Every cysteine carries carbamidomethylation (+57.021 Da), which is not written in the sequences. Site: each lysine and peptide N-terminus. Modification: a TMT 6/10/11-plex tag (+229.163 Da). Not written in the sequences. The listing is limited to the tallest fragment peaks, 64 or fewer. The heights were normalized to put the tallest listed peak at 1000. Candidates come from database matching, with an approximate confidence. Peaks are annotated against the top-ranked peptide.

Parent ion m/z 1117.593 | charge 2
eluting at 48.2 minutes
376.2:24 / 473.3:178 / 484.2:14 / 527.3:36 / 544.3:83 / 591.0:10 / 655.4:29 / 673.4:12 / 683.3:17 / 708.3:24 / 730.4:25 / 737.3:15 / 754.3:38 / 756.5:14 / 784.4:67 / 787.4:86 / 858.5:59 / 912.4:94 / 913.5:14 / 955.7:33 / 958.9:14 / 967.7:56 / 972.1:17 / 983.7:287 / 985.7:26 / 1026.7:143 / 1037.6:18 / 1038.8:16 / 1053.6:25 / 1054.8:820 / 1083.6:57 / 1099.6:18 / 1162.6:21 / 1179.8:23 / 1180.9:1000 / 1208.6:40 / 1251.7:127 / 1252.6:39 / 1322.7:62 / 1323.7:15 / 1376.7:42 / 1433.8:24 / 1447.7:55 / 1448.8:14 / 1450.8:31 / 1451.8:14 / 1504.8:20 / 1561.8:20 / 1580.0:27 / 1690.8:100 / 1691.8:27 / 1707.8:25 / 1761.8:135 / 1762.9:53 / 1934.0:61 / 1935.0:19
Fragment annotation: {"y1": 376.2, "y2": 473.3, "y3": 544.3, "y4": 673.4, "y5": 730.4, "y6": 787.4, "y7": 858.5, "y10": 1083.6, "y11": 1180.9, "y12": 1251.7, "y13": 1322.7, "y14": 1450.8, "y15": 1580.0, "y16": 1707.8, "y18": 1934.0, "y18^2+": 967.7, "b5": 784.4, "b6": 912.4, "b7": 983.7, "b8": 1054.8, "b10": 1208.6, "b12": 1376.7, "b13": 1447.7, "b14": 1504.8, "b16": 1690.8, "b17": 1761.8, "y11-H2O": 1162.6, "y14-NH3": 1433.8, "b8-NH3": 1037.6, "y9 or a8": 1026.7, "b6 M+1": 913.5, "y12 M+1": 1252.6, "y13 M+1": 1323.7, "b13 M+1": 1448.8, "y14 M+1": 1451.8, "b16 M+1": 1691.8, "b17 M+1": 1762.9, "y18 M+1": 1935.0}
Proposed sequence: APEQEQAAPGPAAGGEAPK [very strong]
PTMs: only the fixed ones; Molecular formula: C91[13C]8H158N24[15N]2O32; Calculated mass: 2233.1745 Da; Bond coverage: 16 of 18; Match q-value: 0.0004; Source protein: Brain acid soluble protein 1 (BASP1, P80723); Protein positions: 103-121; Protein's organism: Homo sapiens; Precursor neutral mass: 2233.171 Da; Order taken from the database: P2-E3, P11-A12

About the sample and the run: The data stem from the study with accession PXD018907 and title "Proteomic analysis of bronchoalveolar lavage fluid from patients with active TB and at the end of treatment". The sample was sourced from Homo sapiens. Sample conditions: material: bronchoalveolar lavage fluid supernatant; mixed groups: active TB pretreatment and end of treatment in one TMT set; extract: albumin and IgG depleted, C18 StageTip fractionated peptides; fraction: fraction 2. Digest: trypsin. Fragmentation: CID; instrument: Orbitrap Fusion Lumos. Expect fragment mass errors of up to 0.5 m/z.